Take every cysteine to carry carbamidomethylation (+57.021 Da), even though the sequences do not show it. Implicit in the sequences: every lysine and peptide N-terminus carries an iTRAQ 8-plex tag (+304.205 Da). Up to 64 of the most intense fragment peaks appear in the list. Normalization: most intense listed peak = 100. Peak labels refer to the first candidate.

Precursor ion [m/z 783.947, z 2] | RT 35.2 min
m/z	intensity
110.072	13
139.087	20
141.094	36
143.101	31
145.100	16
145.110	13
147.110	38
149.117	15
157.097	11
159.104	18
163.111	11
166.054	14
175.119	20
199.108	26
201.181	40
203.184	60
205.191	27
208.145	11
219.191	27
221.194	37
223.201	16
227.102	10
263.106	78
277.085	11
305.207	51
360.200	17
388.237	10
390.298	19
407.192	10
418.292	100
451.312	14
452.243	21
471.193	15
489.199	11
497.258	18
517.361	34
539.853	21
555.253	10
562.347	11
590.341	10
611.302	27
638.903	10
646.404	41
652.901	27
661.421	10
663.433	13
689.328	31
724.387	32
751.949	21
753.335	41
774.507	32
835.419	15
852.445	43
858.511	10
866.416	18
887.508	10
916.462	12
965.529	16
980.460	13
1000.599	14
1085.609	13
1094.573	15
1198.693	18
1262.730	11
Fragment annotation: 166.054 (y1), 263.106 (y2), 489.199 (y4), 418.292 (b1), 517.361 (b2), 646.404 (b3), 539.853 (b4 2+), 652.901 (b6 2+), 199.108 (y2-CH4SO), 471.193 (y4-H2O), 452.243 (y5-H2O 2+), 1085.609 (y7-CH4SO), 390.298 (a1), 751.949 (precursor-CH4SO 2+)
Interpretation: IVEKPEPM(+15.99), 85% or IVEKPEP(+15.99)M, 10%
Modified residues: oxidation on M8
Chemical formula: C56[13C]14H119N15[15N]2O20S
Monoisotopic mass: 1565.8948 Da
Backbone bonds with an ion: 6 of 7
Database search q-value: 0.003
Protein: Titin (A0A480SN35)
Organism: Sus scrofa
Precursor neutral mass: 1565.879 Da
Stretches of unproven order: P5-E6

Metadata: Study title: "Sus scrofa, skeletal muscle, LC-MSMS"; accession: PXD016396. Sample: Sus scrofa domesticus. Sample details: run type: fraction series; strain: Duroc x Landrace x Large White crossbred; material: longissimus dorsi skeletal muscle; multiplexed diets: control (1.31% lysine), lysine deficiency (0.83% lysine), lysine rescue, pooled reference; fraction: 8. The digest was prepared with trypsin. Note that the data were acquired on Orbitrap Fusion with HCD fragmentation.